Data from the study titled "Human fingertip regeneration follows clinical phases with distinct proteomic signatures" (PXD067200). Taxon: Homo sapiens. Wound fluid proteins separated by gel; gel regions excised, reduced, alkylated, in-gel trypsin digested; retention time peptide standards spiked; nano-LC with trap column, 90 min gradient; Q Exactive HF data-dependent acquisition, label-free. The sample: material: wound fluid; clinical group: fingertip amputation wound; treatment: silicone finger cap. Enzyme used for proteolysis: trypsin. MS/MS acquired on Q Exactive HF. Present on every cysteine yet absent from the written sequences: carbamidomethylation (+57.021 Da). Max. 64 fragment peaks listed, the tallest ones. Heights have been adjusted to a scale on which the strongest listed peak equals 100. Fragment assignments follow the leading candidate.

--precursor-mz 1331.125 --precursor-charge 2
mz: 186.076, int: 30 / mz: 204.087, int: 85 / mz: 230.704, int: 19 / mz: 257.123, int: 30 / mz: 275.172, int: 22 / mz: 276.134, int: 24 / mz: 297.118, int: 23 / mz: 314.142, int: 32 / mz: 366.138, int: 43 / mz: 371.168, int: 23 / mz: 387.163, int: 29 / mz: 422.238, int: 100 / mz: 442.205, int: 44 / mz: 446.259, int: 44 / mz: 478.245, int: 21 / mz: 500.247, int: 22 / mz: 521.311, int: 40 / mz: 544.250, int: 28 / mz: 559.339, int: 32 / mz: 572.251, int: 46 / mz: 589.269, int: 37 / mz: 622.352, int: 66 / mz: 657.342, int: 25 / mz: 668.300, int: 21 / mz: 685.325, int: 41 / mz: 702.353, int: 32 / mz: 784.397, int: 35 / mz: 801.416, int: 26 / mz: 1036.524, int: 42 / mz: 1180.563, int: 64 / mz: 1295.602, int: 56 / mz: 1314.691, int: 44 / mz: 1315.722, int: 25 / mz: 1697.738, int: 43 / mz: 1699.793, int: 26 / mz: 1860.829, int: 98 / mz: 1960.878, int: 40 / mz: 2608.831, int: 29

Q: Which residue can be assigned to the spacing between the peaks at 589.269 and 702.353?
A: For a gap of 113.084, the match is leucine or isoleucine (L/I), with residue mass 113.084.

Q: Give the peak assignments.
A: [(257.123, "int. QQ"), (275.172, "y2"), (276.134, "int. QF"), (297.118, "b3-NH3"), (314.142, "b3"), (371.168, "int. NQQ"), (422.238, "y3"), (442.205, "b4"), (521.311, "y4"), (572.251, "b5-NH3"), (589.269, "b5"), (622.352, "y5"), (685.325, "b6-NH3"), (702.353, "b6"), (784.397, "b7-NH3"), (801.416, "b7"), (1036.524, "y9"), (1180.563, "y11"), (1295.602, "y12"), (1697.738, "y15"), (1860.829, "y16")]

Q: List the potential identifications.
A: ANQQFLVYCEIDGSGNGWTVFQK (99%)

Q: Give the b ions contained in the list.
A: b3, b4, b5, b6 and b7.